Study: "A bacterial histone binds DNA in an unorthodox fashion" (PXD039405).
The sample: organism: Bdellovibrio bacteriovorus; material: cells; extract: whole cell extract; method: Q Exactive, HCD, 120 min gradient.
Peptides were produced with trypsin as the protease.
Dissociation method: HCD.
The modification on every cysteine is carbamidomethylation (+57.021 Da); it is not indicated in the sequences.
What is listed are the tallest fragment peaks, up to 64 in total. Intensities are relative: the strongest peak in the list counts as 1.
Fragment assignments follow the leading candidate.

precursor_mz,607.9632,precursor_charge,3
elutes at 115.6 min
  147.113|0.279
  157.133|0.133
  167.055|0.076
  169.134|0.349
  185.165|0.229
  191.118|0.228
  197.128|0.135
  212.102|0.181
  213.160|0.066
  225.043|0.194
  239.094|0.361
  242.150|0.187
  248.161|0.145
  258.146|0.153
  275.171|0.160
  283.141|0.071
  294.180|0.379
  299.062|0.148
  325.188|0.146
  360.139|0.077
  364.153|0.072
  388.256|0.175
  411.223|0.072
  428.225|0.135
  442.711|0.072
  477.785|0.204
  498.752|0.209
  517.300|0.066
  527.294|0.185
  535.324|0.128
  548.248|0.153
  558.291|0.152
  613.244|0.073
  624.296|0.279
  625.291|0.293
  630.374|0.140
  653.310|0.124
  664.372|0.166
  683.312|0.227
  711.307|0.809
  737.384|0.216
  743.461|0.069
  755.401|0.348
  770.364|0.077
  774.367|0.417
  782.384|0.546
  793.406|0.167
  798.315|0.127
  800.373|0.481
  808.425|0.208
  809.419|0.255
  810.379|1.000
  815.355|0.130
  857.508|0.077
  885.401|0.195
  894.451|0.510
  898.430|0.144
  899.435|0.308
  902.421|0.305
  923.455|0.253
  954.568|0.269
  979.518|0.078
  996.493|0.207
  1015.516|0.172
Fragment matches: 147.113 -> y1+; 275.171 -> y2+; 388.256 -> y3+; 535.324 -> y4+; 664.372 -> y5+; 793.406 -> y6+; 894.451 -> y7+; 815.355 -> b9+; 258.146 -> y2-NH3+; 774.367 -> y14-H2O++; 613.244 -> b7-NH3+; 798.315 -> b9-NH3+
Assignment: AANNMGANAITEEFLQK, tentative or AANNMGANALTEEFLQK, tentative
Measured neutral mass: 1820.868 Da
Probably co-isolated: IVNAADDAAGLAISENFK/3 at m/z 606.98, with 213.160 -> b2+; 294.180 -> y2+; 624.296 -> y5+; 737.384 -> y6+; 770.364 -> b8+; 808.425 -> y7+; 898.430 -> b10+